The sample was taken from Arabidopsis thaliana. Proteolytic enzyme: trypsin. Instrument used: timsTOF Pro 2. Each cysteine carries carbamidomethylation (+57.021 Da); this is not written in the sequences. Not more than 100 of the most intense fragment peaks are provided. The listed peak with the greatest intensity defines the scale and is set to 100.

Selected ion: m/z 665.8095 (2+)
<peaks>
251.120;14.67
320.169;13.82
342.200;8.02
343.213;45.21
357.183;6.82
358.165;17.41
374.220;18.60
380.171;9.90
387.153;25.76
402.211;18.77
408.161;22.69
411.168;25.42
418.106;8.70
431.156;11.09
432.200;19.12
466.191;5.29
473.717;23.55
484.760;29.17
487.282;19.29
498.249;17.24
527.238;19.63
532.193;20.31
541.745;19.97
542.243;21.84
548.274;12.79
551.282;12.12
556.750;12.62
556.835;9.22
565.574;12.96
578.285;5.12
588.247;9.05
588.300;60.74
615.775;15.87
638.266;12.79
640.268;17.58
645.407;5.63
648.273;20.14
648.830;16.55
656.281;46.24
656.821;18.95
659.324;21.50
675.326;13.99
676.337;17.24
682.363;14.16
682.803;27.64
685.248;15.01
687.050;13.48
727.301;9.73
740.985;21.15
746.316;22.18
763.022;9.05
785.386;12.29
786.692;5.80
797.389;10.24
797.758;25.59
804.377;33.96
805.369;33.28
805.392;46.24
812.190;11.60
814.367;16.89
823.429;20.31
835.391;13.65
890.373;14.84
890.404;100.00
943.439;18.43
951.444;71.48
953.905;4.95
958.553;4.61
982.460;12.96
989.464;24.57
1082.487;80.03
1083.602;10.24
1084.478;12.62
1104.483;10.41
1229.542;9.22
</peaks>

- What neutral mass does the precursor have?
  1329.604 Da, i.e. (m/z − 1.00728) × 2.

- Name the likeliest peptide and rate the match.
  TFMFESPTQDK
Confidence: 99%

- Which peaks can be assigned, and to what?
  380.171 -> b3+, 408.161 -> internal MFE, 527.238 -> b4+, 541.745 -> y9++, 542.243 -> y9++ isotope, 588.300 -> y5+, 638.266 -> b5-H2O+, 656.281 -> b5+, 675.326 -> y6+, 804.377 -> y7+, 951.444 -> y8+, 1082.487 -> y9+, 1229.542 -> y10+

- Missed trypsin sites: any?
  The peptide contains none.

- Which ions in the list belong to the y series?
  y5, y6, y7, y8, y9 and y10.

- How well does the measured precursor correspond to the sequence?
  The error is +10.0 ppm, given a calculated m/z of 665.8028.